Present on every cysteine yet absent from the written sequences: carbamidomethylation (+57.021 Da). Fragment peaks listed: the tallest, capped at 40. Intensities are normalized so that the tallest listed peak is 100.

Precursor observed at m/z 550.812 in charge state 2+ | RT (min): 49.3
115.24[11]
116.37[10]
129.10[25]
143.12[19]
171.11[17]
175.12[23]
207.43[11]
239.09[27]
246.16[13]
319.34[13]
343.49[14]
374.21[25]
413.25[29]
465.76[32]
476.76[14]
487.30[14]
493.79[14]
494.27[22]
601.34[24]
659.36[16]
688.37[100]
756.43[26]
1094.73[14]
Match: LGK[+114.0429]SNIQAR
Confidence: 0.99
Other contenders: n/a
Mods: a diglycine remnant of ubiquitin on K3 | Calculated monoisotopic mass: 1099.6098 Da | Taxon: Homo sapiens | Measured neutral mass: 1099.609 Da | Order not shown by the fragments: none
Explained peaks:
  143.12 a_2
  171.11 b_2
  175.12 y_1
  246.16 y_2
  374.21 y_3
  413.25 b_3
  465.76 y_7 2+
  487.30 y_4
  494.27 y_8 2+
  601.34 y_5
  688.37 y_6

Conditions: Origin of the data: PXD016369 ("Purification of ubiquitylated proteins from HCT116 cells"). Taxon: Homo sapiens. Proteins were subjected to digestion with trypsin. Instrument for these spectra: Q Exactive.